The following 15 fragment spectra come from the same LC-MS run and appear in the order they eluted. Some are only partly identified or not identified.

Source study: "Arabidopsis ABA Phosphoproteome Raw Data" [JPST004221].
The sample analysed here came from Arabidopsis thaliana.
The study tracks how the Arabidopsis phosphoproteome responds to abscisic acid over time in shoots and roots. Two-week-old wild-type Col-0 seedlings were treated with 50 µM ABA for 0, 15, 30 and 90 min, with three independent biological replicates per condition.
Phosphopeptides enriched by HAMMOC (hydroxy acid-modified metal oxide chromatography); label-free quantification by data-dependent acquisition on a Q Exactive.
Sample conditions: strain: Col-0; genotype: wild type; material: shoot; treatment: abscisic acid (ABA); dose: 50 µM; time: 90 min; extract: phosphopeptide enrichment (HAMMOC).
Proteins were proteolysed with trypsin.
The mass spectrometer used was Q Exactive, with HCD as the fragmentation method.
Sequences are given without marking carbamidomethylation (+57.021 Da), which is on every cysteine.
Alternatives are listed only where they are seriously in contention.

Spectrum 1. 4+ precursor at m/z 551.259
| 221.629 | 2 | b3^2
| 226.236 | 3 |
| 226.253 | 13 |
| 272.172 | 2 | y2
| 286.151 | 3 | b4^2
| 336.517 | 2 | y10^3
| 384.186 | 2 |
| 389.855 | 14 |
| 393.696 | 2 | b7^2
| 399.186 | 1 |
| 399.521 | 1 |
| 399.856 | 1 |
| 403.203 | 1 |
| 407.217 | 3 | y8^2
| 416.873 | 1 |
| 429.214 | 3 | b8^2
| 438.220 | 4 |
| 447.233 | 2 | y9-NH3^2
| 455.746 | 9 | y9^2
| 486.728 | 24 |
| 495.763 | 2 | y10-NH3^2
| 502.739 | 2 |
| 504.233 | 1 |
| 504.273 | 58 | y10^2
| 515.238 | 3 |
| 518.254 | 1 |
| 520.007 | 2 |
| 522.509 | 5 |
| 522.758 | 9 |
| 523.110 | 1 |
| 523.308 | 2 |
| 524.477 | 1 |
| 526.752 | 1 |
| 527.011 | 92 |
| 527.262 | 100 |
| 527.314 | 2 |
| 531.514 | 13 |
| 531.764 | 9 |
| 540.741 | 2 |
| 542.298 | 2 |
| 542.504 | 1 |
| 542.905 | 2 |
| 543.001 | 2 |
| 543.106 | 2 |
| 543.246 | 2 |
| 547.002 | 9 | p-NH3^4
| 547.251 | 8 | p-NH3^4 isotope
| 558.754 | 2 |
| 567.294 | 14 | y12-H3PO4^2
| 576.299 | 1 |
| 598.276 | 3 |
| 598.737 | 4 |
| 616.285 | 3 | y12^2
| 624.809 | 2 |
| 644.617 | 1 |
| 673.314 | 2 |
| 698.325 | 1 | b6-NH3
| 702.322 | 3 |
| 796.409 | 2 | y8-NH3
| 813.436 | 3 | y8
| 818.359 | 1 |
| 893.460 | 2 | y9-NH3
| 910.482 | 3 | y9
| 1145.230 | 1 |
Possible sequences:
1) RREESGAANGS(+79.97)PPPSGGSRPR (prob. 90%)
Molecular formula: C84H141N34O34P; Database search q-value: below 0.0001

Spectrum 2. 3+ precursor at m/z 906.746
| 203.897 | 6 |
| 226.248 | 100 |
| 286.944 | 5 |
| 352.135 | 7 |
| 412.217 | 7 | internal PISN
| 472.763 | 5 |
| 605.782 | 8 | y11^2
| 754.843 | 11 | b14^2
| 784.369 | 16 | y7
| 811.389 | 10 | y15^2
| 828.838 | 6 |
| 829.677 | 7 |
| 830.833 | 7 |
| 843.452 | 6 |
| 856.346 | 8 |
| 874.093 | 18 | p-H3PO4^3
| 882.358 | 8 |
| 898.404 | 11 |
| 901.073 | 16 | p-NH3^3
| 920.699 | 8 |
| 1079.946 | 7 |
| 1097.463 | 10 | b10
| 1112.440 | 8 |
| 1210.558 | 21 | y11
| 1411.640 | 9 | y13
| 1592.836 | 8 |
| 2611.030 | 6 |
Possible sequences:
1) KESQKGNS(+79.97)SAPISNPNTNPNSSSHR (prob. 25%)
2) KES(+79.97)QKGNSSAPISNPNTNPNSSSHR (prob. 20%)
3) KESQKGNSS(+79.97)APISNPNTNPNSSSHR (prob. 10%)
Same sequence; the site is what is uncertain.

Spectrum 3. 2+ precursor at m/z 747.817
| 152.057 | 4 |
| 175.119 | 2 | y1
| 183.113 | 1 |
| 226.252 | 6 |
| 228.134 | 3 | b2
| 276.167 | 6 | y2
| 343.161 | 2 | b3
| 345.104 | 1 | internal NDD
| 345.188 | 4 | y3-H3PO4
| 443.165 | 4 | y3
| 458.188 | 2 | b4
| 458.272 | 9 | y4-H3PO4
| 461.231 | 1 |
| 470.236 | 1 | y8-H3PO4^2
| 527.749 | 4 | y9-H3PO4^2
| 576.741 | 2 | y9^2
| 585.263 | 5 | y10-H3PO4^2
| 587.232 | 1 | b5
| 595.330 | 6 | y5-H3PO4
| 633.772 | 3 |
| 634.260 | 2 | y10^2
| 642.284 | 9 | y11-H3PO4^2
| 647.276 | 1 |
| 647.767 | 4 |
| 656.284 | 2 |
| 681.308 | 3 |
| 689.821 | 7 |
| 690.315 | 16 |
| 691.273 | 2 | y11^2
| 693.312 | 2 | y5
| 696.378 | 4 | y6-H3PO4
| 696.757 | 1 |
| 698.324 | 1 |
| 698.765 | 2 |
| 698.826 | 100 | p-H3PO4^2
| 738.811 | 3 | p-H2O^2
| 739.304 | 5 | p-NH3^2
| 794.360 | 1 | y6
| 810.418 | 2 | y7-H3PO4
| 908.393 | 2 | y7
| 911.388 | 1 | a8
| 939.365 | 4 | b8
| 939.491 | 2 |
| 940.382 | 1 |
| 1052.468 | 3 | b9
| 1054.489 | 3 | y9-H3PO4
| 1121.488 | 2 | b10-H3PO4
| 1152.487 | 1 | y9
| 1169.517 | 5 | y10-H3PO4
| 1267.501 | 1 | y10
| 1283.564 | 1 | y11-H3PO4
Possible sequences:
1) LNDDENTHIS(+79.97)TR (prob. 98%)
Molecular formula: C56H92N19O27P; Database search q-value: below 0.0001

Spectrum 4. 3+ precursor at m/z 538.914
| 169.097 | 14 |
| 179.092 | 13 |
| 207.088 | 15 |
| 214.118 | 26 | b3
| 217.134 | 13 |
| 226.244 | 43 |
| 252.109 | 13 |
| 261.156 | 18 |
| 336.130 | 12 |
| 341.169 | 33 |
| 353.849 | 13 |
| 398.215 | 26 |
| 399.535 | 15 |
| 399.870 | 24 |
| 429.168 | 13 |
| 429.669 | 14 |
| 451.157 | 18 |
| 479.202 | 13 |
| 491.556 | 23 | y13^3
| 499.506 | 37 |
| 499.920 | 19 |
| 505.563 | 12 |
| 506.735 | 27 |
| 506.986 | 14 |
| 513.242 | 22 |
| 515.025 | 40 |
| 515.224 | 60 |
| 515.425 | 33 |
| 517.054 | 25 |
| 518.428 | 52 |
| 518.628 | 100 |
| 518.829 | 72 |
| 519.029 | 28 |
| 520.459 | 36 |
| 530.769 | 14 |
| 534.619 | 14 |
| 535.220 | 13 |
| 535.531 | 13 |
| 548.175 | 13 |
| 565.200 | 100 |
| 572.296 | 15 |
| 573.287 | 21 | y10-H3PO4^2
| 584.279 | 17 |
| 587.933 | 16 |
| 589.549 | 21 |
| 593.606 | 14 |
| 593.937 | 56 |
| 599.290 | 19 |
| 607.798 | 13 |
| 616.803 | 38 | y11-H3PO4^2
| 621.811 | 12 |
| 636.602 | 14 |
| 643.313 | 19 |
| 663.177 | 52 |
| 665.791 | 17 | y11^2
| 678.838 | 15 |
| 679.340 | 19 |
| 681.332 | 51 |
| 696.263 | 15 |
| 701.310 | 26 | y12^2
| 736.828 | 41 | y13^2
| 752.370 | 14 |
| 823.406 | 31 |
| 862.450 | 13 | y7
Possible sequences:
1) AAAASS(+79.97)DVEEVKTEK (prob. 80%)
2) AAAASSDVEEVKT(+79.97)EK (prob. 5%)
Same sequence; the site is what is uncertain.

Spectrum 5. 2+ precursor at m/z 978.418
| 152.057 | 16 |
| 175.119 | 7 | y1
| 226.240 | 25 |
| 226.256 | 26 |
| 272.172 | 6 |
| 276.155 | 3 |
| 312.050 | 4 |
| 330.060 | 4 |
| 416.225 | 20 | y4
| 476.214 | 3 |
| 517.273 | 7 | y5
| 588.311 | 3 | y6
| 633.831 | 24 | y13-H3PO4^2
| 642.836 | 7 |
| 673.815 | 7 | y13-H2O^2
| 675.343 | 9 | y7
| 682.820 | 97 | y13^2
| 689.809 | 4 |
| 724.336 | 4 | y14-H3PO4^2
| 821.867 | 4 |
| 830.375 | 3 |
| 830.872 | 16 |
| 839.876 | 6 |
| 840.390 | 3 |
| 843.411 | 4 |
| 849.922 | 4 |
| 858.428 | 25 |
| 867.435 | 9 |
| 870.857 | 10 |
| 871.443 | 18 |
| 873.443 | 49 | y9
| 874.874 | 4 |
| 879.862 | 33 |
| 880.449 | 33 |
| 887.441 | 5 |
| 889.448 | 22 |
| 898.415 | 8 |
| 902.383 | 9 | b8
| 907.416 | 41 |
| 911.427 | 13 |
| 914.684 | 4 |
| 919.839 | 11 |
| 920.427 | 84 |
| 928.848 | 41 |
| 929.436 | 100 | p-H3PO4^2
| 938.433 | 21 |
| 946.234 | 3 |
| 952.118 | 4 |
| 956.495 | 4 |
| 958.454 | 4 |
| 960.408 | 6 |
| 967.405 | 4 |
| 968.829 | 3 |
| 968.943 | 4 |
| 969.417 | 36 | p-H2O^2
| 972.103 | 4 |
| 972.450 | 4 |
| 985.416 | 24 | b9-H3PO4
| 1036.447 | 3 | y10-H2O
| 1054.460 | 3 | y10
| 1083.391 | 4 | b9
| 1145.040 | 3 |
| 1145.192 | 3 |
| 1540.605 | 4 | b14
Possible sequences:
1) (-17.03)-QPTTT(+79.97)PGRT(+79.97)PTSATPSGR (prob. 95%)
Molecular formula: C74H124N24O34P2

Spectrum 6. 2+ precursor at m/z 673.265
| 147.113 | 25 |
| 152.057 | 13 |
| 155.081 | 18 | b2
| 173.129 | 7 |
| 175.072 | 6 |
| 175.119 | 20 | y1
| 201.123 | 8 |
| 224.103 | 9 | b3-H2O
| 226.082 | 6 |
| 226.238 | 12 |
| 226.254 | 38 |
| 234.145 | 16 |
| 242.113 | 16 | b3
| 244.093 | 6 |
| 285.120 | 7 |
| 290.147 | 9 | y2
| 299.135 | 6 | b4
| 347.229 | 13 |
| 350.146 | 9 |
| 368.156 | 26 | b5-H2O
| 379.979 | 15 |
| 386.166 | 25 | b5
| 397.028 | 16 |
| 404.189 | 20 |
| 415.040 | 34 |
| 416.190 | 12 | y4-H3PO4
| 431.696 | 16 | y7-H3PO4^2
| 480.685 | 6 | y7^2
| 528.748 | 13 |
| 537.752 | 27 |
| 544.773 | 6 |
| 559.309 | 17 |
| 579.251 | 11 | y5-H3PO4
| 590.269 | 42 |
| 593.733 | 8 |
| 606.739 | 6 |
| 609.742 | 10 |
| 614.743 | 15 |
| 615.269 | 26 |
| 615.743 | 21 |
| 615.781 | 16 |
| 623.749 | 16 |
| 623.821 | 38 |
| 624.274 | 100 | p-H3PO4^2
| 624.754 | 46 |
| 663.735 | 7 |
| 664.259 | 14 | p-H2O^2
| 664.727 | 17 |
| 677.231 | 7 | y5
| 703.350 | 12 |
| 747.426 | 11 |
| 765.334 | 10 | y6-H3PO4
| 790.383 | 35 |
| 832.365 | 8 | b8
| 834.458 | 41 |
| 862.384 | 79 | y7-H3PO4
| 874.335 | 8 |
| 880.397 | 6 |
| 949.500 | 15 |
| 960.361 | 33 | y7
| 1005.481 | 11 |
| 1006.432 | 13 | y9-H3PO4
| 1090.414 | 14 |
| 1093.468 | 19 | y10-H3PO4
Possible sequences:
1) GPSGSPWYGS(+79.97)DR (prob. 99%)
Molecular formula: C55H77N16O22P; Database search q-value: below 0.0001

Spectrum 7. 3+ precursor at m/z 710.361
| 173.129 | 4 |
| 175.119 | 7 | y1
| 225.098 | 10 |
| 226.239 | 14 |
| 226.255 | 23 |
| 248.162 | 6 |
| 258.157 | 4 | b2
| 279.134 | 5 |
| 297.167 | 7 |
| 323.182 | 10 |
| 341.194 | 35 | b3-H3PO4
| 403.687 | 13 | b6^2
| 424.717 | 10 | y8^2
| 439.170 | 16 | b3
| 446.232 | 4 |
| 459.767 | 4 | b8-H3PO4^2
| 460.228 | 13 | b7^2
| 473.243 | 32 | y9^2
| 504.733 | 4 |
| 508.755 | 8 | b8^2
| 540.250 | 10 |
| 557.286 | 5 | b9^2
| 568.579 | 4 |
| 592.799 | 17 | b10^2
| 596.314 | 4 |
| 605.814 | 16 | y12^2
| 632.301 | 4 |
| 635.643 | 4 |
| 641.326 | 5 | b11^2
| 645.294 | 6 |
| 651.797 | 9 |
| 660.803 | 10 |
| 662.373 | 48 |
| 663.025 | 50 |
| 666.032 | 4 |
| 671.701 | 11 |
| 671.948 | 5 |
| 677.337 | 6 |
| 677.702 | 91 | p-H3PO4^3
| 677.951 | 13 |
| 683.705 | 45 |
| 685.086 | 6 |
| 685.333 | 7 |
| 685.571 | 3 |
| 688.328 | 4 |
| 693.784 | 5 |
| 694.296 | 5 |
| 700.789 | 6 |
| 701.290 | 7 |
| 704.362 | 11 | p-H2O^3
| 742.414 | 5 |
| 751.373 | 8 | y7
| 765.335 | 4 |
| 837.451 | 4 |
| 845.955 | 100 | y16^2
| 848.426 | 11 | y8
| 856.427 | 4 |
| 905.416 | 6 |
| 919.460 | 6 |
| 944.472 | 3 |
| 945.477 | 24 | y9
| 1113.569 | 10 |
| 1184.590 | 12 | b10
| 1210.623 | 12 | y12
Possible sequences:
1) RTT(+79.97)PNRLPPAPPPTGSAYR (prob. 98%)
Molecular formula: C90H146N29O29P; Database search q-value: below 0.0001

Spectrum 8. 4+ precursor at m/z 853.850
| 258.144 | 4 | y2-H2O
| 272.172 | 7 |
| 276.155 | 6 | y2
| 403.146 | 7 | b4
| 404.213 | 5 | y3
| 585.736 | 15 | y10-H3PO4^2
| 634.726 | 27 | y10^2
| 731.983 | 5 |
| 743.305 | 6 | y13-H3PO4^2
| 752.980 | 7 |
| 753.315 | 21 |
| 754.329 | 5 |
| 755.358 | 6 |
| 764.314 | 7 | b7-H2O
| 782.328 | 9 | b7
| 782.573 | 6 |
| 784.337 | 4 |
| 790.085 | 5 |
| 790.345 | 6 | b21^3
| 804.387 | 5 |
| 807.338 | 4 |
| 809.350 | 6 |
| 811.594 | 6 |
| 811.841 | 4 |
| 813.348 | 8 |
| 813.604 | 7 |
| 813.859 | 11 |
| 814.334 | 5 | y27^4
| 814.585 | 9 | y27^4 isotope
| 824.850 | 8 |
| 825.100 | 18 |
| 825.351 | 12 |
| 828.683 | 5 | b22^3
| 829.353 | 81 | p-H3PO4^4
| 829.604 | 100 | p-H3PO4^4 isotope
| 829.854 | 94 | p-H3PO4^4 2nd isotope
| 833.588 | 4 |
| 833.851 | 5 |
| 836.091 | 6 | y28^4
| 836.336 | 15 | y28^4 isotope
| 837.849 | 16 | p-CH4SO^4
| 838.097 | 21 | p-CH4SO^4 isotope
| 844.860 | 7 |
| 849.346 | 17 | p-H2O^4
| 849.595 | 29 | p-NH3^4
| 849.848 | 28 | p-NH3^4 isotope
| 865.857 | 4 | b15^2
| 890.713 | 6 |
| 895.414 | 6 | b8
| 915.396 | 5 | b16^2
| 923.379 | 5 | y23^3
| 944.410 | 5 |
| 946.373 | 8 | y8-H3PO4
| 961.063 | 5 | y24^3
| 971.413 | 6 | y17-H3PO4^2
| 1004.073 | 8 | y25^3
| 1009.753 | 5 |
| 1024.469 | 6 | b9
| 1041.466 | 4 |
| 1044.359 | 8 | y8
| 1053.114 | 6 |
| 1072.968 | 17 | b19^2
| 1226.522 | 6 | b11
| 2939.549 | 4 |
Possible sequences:
1) ASEDELHLESDM(+15.99)DKNVSLDSHDENS(+79.97)DQEK (prob. 70%)
2) ASEDELHLESDM(+15.99)DKNVSLDS(+79.97)HDENSDQEK (prob. 30%)
Same sequence; the site is what is uncertain.

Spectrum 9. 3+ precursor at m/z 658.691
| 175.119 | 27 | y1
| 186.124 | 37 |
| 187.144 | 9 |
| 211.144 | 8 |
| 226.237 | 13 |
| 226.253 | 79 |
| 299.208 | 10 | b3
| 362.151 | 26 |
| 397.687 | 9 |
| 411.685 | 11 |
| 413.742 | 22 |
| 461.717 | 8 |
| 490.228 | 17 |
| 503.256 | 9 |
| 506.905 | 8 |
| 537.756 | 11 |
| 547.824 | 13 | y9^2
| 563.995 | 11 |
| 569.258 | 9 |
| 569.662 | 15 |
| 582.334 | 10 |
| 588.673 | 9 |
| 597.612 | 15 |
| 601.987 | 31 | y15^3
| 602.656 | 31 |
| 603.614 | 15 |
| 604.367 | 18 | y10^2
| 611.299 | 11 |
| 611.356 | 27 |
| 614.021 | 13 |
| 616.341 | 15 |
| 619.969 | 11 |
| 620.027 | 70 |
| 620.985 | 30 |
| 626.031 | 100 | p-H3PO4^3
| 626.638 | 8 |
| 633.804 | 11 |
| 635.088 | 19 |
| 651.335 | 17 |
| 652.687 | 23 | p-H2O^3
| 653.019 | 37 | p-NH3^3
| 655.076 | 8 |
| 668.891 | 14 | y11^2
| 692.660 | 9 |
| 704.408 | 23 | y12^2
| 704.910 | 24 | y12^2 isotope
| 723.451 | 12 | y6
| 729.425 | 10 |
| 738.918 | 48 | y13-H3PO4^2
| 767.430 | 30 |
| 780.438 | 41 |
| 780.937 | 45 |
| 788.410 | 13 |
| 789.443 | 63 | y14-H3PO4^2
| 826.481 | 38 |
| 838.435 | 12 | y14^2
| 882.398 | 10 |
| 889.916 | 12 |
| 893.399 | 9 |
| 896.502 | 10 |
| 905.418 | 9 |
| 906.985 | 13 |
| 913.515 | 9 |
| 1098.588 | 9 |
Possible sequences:
1) LGKTS(+79.97)AELTNRPLPIQR (prob. 95%)
Molecular formula: C82H145N26O28P

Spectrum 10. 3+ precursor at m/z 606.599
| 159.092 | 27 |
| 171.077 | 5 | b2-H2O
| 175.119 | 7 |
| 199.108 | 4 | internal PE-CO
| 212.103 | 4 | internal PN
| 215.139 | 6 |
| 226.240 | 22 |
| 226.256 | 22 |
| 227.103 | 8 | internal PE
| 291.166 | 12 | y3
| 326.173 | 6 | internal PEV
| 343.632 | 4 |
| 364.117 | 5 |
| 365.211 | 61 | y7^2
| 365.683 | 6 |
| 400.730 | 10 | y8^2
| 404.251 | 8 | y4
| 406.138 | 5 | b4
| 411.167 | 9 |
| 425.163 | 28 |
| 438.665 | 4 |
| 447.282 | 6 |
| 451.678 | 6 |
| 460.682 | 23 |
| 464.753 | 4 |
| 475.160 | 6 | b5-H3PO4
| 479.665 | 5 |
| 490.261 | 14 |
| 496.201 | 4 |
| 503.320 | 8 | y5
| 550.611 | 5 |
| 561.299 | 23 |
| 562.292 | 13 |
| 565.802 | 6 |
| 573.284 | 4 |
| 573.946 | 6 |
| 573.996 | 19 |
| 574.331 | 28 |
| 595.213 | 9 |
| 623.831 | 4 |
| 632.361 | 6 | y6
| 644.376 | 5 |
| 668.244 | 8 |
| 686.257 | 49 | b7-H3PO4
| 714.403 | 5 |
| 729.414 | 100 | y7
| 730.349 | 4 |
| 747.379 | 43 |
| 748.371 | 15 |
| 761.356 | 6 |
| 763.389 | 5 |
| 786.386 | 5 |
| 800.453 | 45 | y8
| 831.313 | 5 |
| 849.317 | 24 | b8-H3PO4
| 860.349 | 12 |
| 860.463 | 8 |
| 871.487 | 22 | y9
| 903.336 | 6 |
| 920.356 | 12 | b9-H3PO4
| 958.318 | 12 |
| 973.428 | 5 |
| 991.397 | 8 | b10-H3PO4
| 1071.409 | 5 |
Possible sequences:
1) TSCGS(+79.97)PNYAAPEVISGK (prob. 80%)
2) T(+79.97)SCGSPNYAAPEVISGK (prob. 10%)
3) TS(+79.97)CGSPNYAAPEVISGK (prob. 5%)
Same sequence; the site is what is uncertain.

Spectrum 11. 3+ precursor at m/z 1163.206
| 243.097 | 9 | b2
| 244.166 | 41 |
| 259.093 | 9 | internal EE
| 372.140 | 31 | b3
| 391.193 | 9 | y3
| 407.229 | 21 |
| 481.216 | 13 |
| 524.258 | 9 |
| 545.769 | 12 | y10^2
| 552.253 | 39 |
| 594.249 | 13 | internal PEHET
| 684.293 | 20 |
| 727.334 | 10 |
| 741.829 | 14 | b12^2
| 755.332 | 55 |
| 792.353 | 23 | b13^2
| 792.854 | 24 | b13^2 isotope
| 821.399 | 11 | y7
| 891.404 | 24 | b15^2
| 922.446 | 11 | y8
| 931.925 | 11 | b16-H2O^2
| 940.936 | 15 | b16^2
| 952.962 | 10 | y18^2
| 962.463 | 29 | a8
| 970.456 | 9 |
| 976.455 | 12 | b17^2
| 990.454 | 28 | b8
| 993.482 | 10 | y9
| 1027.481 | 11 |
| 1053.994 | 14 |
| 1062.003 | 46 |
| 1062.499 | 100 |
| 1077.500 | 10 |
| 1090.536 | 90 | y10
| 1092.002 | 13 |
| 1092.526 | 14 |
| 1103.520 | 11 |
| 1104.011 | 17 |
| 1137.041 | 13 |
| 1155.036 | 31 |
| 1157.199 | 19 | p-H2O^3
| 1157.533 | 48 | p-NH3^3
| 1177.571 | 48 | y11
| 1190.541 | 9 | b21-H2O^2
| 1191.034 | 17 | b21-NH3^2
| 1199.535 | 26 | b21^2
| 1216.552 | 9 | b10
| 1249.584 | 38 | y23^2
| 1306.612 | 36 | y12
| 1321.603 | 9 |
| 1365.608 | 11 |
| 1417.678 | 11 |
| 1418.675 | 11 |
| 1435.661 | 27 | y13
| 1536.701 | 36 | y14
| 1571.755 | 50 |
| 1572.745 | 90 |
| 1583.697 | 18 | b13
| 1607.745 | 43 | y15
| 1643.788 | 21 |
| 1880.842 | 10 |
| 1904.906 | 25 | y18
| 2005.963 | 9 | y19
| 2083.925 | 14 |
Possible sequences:
1) (+42.01)-AEEYKNNVPEHETPTVATEESPATTTEVTDR (prob. 99%)
Molecular formula: C146H227N39O60; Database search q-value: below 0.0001

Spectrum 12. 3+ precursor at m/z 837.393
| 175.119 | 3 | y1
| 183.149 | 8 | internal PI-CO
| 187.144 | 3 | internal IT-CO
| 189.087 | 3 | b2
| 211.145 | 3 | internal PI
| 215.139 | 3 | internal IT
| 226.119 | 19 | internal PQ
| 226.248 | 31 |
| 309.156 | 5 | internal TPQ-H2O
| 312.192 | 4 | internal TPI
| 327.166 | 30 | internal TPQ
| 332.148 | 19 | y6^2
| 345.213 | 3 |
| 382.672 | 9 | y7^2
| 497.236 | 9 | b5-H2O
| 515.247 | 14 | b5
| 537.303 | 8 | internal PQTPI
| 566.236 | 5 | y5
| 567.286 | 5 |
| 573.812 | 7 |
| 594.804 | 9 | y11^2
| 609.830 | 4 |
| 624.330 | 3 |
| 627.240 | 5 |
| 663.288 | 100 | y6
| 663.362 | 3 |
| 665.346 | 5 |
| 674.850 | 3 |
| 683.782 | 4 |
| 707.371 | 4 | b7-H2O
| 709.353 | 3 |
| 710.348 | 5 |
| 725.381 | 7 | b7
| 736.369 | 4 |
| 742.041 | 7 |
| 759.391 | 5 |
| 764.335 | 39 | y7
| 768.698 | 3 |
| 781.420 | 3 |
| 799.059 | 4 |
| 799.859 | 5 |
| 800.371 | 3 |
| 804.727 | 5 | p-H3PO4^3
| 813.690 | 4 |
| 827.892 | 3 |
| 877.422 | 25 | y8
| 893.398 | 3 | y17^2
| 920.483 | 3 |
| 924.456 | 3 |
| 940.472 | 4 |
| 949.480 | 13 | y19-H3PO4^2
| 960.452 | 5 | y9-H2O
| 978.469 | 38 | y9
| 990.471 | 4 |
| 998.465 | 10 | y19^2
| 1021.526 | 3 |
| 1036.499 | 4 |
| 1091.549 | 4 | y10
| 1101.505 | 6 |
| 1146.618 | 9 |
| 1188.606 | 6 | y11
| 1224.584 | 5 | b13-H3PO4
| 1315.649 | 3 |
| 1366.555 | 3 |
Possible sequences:
1) STPQTPISTNAGS(+79.97)PITLTPSGSCR (prob. 65%)
2) STPQTPIS(+79.97)TNAGSPITLTPSGSCR (prob. 10%)
3) STPQTPIST(+79.97)NAGSPITLTPSGSCR (prob. 10%)
Same sequence; the site is what is uncertain.

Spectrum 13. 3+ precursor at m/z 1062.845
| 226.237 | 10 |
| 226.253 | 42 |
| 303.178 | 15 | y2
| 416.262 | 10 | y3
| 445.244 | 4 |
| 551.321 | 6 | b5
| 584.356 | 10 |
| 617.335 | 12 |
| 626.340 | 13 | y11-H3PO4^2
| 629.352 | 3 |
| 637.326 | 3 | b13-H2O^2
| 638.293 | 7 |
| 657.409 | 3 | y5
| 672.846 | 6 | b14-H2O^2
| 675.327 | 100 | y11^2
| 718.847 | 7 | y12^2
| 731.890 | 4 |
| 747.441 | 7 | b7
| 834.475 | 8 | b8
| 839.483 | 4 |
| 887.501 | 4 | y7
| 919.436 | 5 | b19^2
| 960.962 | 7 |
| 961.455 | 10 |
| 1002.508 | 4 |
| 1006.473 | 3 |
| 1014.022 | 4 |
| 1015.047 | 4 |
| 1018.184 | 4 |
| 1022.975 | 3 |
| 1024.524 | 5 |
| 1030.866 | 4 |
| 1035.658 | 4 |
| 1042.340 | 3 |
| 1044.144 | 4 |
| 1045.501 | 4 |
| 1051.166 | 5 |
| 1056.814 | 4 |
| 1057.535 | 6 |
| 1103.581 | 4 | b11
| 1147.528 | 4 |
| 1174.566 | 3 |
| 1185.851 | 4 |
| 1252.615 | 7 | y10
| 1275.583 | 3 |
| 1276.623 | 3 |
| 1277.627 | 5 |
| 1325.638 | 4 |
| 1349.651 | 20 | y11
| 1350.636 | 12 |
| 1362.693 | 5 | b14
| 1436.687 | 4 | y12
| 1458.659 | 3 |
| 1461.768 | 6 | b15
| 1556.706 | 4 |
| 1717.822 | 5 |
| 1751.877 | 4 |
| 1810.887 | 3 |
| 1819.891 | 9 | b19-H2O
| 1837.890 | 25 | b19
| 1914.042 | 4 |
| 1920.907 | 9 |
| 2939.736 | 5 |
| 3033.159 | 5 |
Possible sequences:
1) (-17.03)-QLKPTPVSPDGSTAVDSSSPPS(+79.97)TTELQIQR (prob. 55%)
2) (-17.03)-QLKPTPVSPDGSTAVDSSSPPST(+79.97)TELQIQR (prob. 35%)
Same sequence; the site is what is uncertain.

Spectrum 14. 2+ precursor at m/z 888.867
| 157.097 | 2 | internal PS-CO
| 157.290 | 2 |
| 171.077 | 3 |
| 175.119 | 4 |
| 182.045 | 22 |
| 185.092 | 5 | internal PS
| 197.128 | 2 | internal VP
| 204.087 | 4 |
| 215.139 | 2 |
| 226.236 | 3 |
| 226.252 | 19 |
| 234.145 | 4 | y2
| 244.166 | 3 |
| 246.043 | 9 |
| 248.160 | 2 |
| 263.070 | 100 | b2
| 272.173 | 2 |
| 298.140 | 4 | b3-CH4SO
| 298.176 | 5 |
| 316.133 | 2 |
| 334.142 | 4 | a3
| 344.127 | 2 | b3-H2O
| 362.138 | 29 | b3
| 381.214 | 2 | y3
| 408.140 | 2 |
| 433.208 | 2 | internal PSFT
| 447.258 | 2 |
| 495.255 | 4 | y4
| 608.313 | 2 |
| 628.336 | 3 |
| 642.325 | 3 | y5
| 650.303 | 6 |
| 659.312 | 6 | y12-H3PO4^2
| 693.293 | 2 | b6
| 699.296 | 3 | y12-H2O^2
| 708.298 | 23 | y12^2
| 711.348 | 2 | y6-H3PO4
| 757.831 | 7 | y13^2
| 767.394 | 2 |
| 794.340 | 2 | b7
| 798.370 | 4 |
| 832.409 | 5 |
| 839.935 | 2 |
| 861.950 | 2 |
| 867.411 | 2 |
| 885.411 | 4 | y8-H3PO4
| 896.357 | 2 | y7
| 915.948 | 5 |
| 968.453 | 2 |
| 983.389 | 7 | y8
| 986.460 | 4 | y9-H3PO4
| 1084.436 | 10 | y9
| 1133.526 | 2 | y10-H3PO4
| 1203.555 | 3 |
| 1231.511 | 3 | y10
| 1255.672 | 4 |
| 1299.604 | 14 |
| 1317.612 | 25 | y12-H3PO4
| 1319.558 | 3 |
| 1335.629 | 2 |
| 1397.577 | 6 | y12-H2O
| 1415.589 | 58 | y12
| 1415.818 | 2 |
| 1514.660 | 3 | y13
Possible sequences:
1) DM(+15.99)VPSFTSSS(+79.97)FNFSK (prob. 75%)
2) DM(+15.99)VPSFTSS(+79.97)SFNFSK (prob. 25%)
Same sequence; the site is what is uncertain.

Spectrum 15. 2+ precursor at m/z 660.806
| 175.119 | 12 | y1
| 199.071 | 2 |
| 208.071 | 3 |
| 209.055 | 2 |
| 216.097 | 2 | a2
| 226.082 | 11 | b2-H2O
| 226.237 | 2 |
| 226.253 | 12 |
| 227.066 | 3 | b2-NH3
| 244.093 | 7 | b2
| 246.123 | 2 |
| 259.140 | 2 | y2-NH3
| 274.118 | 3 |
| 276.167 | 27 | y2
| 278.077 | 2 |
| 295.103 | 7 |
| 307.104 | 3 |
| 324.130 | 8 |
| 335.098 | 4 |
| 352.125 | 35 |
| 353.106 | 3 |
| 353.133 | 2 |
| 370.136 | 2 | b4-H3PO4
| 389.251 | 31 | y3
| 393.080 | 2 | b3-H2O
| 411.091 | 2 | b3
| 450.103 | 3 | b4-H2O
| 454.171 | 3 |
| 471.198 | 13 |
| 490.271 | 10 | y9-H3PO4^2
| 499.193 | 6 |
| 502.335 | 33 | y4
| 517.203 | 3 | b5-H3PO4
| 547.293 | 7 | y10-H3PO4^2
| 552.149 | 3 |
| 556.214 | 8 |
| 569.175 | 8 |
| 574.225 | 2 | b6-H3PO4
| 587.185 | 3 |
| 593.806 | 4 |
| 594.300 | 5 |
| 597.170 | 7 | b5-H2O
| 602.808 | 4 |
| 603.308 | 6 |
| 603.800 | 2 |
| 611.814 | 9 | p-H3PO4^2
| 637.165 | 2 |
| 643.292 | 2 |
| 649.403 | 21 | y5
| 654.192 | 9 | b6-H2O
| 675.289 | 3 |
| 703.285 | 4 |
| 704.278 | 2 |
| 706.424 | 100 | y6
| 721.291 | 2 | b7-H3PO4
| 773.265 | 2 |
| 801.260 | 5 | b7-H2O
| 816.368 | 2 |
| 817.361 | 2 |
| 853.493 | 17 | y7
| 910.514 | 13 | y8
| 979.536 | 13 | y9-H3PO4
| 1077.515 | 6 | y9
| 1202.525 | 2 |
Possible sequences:
1) ENS(+79.97)GFGFLLTR (prob. 99%)
Molecular formula: C56H86N15O20P; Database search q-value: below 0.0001